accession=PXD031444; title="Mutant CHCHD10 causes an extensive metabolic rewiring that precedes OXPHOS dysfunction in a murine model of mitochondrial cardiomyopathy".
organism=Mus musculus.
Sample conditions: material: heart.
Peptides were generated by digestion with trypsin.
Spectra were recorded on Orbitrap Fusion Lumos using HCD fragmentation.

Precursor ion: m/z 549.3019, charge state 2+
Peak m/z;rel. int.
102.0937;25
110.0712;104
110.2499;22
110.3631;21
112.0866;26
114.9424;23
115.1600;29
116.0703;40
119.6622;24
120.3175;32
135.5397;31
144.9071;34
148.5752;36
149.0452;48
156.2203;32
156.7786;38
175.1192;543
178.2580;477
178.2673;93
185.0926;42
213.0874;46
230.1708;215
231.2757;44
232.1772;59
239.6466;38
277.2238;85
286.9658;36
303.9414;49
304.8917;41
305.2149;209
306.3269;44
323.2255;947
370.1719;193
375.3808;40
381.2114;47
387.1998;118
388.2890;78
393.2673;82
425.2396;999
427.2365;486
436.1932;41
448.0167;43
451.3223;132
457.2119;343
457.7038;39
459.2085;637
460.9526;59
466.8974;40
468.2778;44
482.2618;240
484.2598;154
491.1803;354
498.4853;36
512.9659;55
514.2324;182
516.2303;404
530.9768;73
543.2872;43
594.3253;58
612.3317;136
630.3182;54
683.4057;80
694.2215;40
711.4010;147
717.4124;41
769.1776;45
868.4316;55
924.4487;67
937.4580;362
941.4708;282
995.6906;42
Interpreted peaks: 175.1192 = y1 +R | 387.1998 = y3 +PD | 543.2872 = y5 +GV | 630.3182 = y6 +S | 468.2778 = b1 +[TMTpro]-Y | 612.3317 = b3 +SG | 711.4010 = b4 +V | 370.1719 = y3-NH3 | 594.3253 = b3-H2O | 683.4057 = a4 | 112.0866 = immonium R-NH3 | 305.2149 = cleaved tag
Proposed peptides:
1. [TMTpro]-YSGVPDR (highly likely, 90%)
Precursor error: +5.0 ppm
Backbone bonds with an ion: 5 of 6
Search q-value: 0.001
Order not shown by the fragments: P5-D6